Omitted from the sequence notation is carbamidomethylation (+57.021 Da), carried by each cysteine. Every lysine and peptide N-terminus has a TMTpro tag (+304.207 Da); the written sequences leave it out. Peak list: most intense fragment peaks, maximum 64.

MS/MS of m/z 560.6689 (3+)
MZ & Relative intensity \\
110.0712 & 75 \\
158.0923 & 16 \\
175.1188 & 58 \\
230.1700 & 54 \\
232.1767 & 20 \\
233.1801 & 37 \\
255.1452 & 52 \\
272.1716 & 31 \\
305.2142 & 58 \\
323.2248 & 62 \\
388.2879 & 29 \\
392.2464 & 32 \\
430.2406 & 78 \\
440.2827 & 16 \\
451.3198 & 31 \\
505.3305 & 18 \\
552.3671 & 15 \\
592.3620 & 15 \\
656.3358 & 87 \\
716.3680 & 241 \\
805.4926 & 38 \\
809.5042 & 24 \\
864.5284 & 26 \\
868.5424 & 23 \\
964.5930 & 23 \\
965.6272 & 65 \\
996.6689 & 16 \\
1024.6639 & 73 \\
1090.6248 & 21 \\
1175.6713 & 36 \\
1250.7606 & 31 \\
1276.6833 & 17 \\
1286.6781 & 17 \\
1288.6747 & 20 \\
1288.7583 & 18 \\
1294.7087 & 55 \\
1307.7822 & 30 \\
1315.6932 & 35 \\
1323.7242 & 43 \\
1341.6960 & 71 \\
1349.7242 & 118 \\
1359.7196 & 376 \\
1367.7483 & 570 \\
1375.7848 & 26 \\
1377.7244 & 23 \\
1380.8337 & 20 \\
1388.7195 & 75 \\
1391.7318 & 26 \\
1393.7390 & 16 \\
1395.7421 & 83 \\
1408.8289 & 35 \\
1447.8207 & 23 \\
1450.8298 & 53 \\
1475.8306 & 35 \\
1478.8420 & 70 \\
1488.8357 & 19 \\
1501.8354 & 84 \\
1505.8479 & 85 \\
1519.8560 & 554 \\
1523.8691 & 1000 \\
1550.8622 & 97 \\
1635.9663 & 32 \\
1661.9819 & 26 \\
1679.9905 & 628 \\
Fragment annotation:
175.1188,y1+
272.1716,y2+
430.2406,y4+
656.3358,y6+
1175.6713,y8+
1288.7583,y9+
392.2464,b1+
505.3305,b2+
592.3620,b3+
1024.6639,b4+
1250.7606,b6+
1307.7822,b7+
1408.8289,b8+
158.0923,y1-NH3+
255.1452,y2-NH3+
996.6689,a4+
1380.8337,a8+
1679.9905,p+
305.2142,intact tag
Sequences that fit: {"SISKPEGTPR": "good"}
Modified residues: only the fixed ones | Molecular formula: C61[13C]14H128N16[15N]4O22 | Intensity explained: 23% | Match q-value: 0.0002 | Measured neutral mass: 1678.985 Da | Residues the ladder does not order: P5-E6

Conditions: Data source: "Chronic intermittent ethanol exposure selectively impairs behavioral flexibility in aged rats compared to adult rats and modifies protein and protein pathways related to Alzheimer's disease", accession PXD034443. The sample is from Rattus norvegicus. Proteins were cut into peptides with trypsin. Instrument = Q Exactive HF.